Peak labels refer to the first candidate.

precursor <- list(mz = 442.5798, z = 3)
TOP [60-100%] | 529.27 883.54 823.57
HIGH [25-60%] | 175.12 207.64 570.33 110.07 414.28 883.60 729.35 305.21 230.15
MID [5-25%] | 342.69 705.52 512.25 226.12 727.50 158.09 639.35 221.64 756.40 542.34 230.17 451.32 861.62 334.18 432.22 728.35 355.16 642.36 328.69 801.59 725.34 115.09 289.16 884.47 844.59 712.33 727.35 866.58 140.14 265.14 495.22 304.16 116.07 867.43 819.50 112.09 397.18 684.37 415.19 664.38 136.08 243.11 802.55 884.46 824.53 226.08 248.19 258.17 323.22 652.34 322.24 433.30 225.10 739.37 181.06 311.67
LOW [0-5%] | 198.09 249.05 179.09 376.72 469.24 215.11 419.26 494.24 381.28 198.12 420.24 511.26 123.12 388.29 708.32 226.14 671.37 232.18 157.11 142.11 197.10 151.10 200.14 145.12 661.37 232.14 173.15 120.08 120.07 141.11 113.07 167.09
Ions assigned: 175.12 is y1 +R | 304.16 is y2 +E | 432.22 is y3 +Q | 529.27 is y4 +P | 265.14 is y4 2+ | 642.36 is y5 +L | 756.40 is y6 +N | 884.46 is y7 +Q | 221.64 is b1 2+ +[TMTpro]-H | 570.33 is b2 +Q | 684.37 is b3 +N | 342.69 is b3 2+ | 157.11 is y1-H2O | 158.09 is y1-NH3 | 415.19 is y3-NH3 | 511.26 is y4-H2O | 512.25 is y4-NH3 | 739.37 is y6-NH3 | 867.43 is y7-NH3 | 334.18 is b3-NH3 2+ | 414.28 is a1 | 542.34 is a2 | 355.16 is int PQE | 110.07 is imm H | 112.09 is imm R-NH3 | 305.21 is whole tag
First choice: [TMTpro]-HQNLPQER - very high, 99%
Formula: C50[13C]7H93N17[15N]2O17
Calculated monoisotopic mass: 1324.7172 Da
Share of listed intensity explained: 41%
Cleavages seen: 7 of 7
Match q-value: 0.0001
Protein match: Putative helicase MOV-10 (Mov10, P23249)
Protein positions: 979-986
Neutral mass: 1324.718 Da

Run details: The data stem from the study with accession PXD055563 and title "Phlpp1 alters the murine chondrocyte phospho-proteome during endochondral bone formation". The sample comes from Mus musculus. Sample details: material: chondrocytes; extract: total protein (unenriched); fraction: 04. Proteolysis was carried out with trypsin. Run on Orbitrap Fusion Lumos.